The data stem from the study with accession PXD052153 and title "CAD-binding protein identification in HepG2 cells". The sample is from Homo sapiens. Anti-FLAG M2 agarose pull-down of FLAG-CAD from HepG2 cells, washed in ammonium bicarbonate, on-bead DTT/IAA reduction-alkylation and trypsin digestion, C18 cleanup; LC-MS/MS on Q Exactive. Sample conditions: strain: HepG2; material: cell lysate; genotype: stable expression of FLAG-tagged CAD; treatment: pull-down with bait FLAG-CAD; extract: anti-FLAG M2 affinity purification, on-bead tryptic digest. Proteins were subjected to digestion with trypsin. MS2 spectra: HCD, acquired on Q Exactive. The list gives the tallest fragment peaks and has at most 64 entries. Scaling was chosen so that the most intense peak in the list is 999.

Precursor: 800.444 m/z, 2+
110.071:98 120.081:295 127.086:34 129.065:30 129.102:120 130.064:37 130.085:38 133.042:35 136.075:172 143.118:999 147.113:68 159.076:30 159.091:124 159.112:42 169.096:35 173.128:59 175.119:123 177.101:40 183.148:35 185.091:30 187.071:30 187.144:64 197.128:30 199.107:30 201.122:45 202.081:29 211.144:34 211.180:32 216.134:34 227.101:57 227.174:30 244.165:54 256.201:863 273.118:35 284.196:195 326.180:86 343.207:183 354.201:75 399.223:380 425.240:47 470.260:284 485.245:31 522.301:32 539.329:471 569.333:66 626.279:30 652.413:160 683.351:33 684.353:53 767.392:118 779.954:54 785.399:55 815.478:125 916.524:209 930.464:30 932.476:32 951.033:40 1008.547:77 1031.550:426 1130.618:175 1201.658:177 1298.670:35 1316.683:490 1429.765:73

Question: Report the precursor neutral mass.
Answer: Result 1598.873 Da; calc: (m/z − 1.00728) × 2.

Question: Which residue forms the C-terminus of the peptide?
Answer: Arginine (R)

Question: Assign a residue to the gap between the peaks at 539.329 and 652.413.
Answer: Gap of 113.084 observed, consistent with residue mass 113.084 for leucine or isoleucine (L/I).

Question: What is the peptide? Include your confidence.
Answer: [+57.0215]-LLDAVDTYIPVPAR 85%

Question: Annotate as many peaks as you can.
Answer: 143.118 (a1+), 256.201 (a2+), 1316.683 (y12+), 539.329 (y5+), 1031.550 (y9+), 399.223 (b3+), 470.260 (b4+), 916.524 (y8+), 284.196 (b2+), 343.207 (y3+), 1201.658 (y11+), 1130.618 (y10+), 136.075 (immonium Y), 652.413 (y6+), 815.478 (y7+), 175.119 (y1+), 767.392 (b7-H2O+), 326.180 (y3-NH3+), 1429.765 (y13+), 569.333 (b5+), 785.399 (b7+), 684.353 (b6+), 169.096 (internal PA), 183.148 (internal IP-CO), 1298.670 (y12-H2O+), 211.144 (internal IP), 522.301 (y5-NH3+), 197.128 (internal PV), 187.071 (internal DA), 930.464 (b8-H2O+), 159.076 (internal DA-CO)

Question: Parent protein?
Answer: Elongation factor Tu, mitochondrial (TUFM, P49411), residues 242 to 255.